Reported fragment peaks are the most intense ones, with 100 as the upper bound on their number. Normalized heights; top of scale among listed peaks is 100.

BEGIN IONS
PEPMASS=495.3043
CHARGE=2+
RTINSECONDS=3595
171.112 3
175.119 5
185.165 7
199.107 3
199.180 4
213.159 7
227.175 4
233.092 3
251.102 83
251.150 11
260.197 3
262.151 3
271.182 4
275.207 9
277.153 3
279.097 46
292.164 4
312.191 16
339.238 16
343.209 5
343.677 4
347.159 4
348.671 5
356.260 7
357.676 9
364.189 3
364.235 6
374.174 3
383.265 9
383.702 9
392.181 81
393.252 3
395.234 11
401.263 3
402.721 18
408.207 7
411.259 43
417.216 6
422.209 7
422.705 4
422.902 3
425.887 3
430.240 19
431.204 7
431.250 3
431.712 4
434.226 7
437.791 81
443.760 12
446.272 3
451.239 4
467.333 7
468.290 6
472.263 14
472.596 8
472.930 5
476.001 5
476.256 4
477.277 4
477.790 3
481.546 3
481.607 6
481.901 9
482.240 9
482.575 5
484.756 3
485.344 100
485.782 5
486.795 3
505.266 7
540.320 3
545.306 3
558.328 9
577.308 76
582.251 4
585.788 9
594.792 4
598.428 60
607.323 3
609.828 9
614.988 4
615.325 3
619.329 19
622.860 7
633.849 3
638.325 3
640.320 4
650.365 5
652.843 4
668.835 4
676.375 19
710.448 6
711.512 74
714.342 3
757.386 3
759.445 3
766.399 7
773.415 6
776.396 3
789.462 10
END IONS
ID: N[Deamidated]YLIPLKK, 0.98
Monoisotopic mass: 988.5957 Da; Precursor error: -1.7 ppm; Bonds covered: 5 of 7; Neutral mass: 988.594 Da
Assignments:
275.207	y2
485.344	y4
598.428	y5
711.512	y6
356.260	y6 2+
437.791	y7 2+
279.097	b2
392.181	b3
505.266	b4
467.333	y4-H2O
374.174	b3-H2O
251.102	a2
364.189	a3
486.795	prec-NH3 2+
199.180	internal LI-CO
227.175	internal LI
277.153	internal YL
339.238	internal PLK

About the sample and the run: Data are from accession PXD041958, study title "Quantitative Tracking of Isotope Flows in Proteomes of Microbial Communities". The protease here was trypsin. Fragment spectra were generated by CID and measured on LTQ Orbitrap Velos.